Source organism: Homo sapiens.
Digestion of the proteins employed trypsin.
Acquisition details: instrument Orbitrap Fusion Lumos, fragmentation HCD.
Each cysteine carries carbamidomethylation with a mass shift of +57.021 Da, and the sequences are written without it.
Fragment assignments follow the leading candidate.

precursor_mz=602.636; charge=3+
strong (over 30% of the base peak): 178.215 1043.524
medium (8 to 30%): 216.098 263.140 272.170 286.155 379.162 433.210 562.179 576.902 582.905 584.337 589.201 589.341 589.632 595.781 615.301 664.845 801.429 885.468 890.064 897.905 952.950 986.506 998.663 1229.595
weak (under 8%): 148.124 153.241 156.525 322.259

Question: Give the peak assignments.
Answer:
y2: 272.170
y7: 885.468
y8: 986.506
y9: 1043.524
y10: 1229.595
y10(2+): 615.301
y11(2+): 664.845
b2: 216.098
b3: 379.162

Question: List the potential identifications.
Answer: {"TNYVVWGTGK(+114.04)EGQPR": 0.99}

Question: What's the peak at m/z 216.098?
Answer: mz=216.098; ion=b2; description=the first 2 residues (TN), charge 1+

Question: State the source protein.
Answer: Parafibromin (CDC73, Q6P1J9), residues 38 to 52.